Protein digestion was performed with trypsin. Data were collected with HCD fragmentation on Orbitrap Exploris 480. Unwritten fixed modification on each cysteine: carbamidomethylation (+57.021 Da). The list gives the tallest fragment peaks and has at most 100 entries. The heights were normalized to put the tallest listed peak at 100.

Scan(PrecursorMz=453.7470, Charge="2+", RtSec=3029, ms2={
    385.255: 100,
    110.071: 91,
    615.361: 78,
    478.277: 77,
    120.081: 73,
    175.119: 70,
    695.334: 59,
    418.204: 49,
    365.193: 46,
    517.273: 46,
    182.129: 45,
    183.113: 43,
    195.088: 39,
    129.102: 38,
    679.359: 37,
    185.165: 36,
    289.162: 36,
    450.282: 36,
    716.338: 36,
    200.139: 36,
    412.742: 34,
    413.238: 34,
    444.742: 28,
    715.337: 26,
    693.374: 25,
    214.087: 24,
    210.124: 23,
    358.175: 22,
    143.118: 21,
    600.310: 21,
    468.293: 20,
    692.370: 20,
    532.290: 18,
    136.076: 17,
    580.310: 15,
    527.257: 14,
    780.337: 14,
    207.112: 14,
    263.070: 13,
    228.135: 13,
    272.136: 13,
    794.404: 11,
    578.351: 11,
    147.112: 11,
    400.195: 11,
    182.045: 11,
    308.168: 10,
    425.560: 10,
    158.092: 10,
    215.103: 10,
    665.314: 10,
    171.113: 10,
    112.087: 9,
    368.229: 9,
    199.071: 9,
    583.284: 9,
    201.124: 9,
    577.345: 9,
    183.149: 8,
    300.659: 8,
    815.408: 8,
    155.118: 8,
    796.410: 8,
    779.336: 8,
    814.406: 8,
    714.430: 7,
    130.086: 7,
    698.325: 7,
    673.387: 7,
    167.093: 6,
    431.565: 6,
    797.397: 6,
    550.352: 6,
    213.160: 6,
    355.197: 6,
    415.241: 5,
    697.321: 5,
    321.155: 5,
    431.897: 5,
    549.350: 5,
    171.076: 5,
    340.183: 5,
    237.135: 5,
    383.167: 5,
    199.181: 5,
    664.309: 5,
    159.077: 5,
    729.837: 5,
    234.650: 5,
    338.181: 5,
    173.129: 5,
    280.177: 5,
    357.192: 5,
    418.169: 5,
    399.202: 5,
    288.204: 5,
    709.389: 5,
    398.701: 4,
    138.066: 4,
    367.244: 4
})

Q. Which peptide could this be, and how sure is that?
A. QVFM(+15.99)PIR (0.99)

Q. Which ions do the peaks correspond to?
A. {"175.119": "y1", "288.204": "y2", "385.255": "y3", "532.290": "y4", "679.359": "y5", "340.183": "y5^2", "228.135": "b2", "158.092": "y1-17", "367.244": "y3-18", "368.229": "y3-17", "468.293": "y4-64", "615.361": "y5-64", "714.430": "y6-64", "210.124": "b2-18", "357.192": "b3-18", "358.175": "b3-17", "200.139": "a2", "444.742": "parent-18^2", "112.087": "imm. R-17", "120.081": "imm. F"}
Apparently also in the isolation window: HGIGIVDM(+15.99)VENR [z=3] - b2 195.088, y2 289.162, b4 365.193, y3 418.204, b5 478.277, y4 517.273, b6 577.345, y5 664.309, b7 692.370, y6 779.336